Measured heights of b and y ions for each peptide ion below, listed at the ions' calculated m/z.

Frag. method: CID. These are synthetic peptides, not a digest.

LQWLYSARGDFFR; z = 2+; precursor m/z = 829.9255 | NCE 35
242.150 20 [b2]
322.187 20 [y2]
428.229 90 [b3]
434.725 40 [y7(2+)]
469.256 610 [y3]
509.777 20 [b8(2+)]
541.313 30 [b4]
559.773 20 [y9(2+)]
584.283 60 [y4]
616.315 30 [y10(2+)]
641.304 340 [y5]
709.354 160 [y11(2+)]
773.383 40 [y12(2+)]
797.405 30 [y6]
955.474 20 [y8]
1018.547 90 [b8]
1075.568 20 [b9]
1118.538 50 [y9]
1190.595 1000 [b10]
1231.622 10 [y10]
1337.664 40 [b11]
1484.732 100 [b12]

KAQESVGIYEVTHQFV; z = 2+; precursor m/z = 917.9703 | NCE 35
328.198 20 [b3]
393.213 40 [y3]
457.241 30 [b4]
511.751 10 [y8(2+)]
530.272 110 [y4]
544.273 30 [b5]
553.280 10 [b10(2+)]
568.293 20 [y9(2+)]
596.803 30 [y10(2+)]
602.814 20 [b11(2+)]
631.320 130 [y5]
643.341 110 [b6]
646.338 10 [y11(2+)]
653.338 30 [b12(2+)]
689.854 20 [y12(2+)]
700.362 50 [b7]
721.867 120 [b13(2+)]
730.388 310 [y6]
754.375 20 [y13(2+)]
785.897 1000 [b14(2+)]
813.446 280 [b8]
818.404 110 [y14(2+)]
853.923 190 [y15(2+)]
859.431 920 [y7]
976.510 100 [b9]
1022.494 350 [y8]
1105.552 150 [b10]
1135.578 50 [y9]
1192.600 330 [y10]
1204.621 240 [b11]
1291.668 70 [y11]
1305.668 180 [b12]
1378.700 100 [y12]
1442.727 180 [b13]
1507.743 50 [y13]
1706.838 30 [y15]

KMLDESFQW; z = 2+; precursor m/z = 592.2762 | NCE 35
205.097 280 [y1]
260.143 10 [b2]
333.156 110 [y2]
373.227 80 [b3]
426.202 10 [b7(2+)]
480.224 50 [y3]
488.254 90 [b4]
490.231 80 [b8(2+)]
567.256 110 [y4]
617.296 180 [b5]
696.299 40 [y5]
704.328 100 [b6]
811.326 70 [y6]
851.397 260 [b7]
924.410 20 [y7]
979.455 1000 [b8]

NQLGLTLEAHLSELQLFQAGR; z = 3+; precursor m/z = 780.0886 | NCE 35
232.140 20 [y2]
243.109 60 [b2]
303.178 90 [y3]
356.193 100 [b3]
410.227 20 [y7(2+)]
413.214 50 [b4]
431.236 130 [y4]
466.769 30 [y8(2+)]
526.298 50 [b5]
531.291 10 [y9(2+)]
539.288 20 [b10(2+)]
574.807 40 [y10(2+)]
578.305 550 [y5]
595.830 20 [b11(2+)]
627.346 40 [b6]
631.349 20 [y11(2+)]
639.346 60 [b12(2+)]
691.389 240 [y6]
699.878 60 [y12(2+)]
703.867 100 [b13(2+)]
735.397 90 [y13(2+)]
760.409 310 [b14(2+)]
799.918 130 [y14(2+)]
819.447 170 [y7]
824.439 340 [b15(2+)]
856.460 110 [y15(2+)]
869.473 20 [b8]
880.981 500 [b16(2+)]
906.984 250 [y16(2+)]
932.531 90 [y8]
940.510 40 [b9]
954.515 200 [b17(2+)]
963.526 90 [y17(2+)]
992.037 850 [y18(2+)]
1018.544 280 [b18(2+)]
1048.579 1000 [y19(2+)]
1054.063 370 [b19(2+)]
1061.574 40 [y9]
1077.569 10 [b10]
1082.573 140 [b20(2+)]
1112.608 40 [y20(2+)]
1148.606 30 [y10]
1190.653 20 [b11]
1277.685 20 [b12]
1406.727 40 [b13]
1519.812 20 [b14]

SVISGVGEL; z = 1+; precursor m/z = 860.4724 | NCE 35
300.192 50 [b3]
318.166 40 [y3]
387.224 20 [b4]
417.234 90 [y4]
444.245 60 [b5]
474.256 200 [y5]
543.314 670 [b6]
561.288 600 [y6]
600.335 180 [b7]
674.372 540 [y7]
729.378 1000 [b8]

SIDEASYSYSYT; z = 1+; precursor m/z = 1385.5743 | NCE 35
445.193 49 [b4]
516.230 98 [b5]
603.262 73 [b6]
620.256 49 [y5]
766.325 366 [b7]
783.320 219 [y6]
853.357 317 [b8]
870.352 195 [y7]
941.389 73 [y8]
1016.421 512 [b9]
1070.431 73 [y9]
1103.453 610 [b10]
1185.458 122 [y10]
1266.516 1000 [b11]

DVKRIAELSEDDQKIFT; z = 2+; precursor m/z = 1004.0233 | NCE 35
499.299 32 [b4]
508.313 21 [y4]
612.383 32 [b5]
628.828 21 [b11(2+)]
636.372 97 [y5]
683.420 75 [b6]
686.341 54 [b12(2+)]
750.370 65 [b13(2+)]
751.398 75 [y6]
754.878 11 [y13(2+)]
812.462 161 [b7]
814.418 301 [b14(2+)]
832.928 21 [y14(2+)]
866.425 43 [y7]
870.960 936 [b15(2+)]
896.976 43 [y15(2+)]
925.547 194 [b8]
944.494 1000 [b16(2+)]
946.510 161 [y16(2+)]
995.468 21 [y8]
1012.579 32 [b9]
1082.500 54 [y9]
1141.621 118 [b10]
1195.584 54 [y10]
1256.648 290 [b11]
1324.627 21 [y11]
1371.675 462 [b12]
1395.664 11 [y12]
1499.734 75 [b13]
1627.829 21 [b14]

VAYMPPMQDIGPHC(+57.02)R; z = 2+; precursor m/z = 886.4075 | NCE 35
334.176 70 [b3]
335.150 20 [y2]
465.217 20 [b4]
557.250 20 [y9(2+)]
562.269 40 [b5]
569.261 110 [y4]
605.776 20 [y10(2+)]
626.283 100 [y5]
654.303 1000 [y11(2+)]
719.823 80 [y12(2+)]
739.367 160 [y6]
790.363 30 [b7]
799.352 30 [b14(2+)]
801.355 90 [y13(2+)]
836.873 40 [y14(2+)]
854.394 410 [y7]
918.421 30 [b8]
982.452 20 [y8]
1033.448 40 [b9]
1146.532 40 [b10]
1203.554 20 [b11]
1210.546 90 [y10]
1307.598 440 [y11]
1437.665 10 [b13]
1438.639 20 [y12]
1597.696 20 [b14]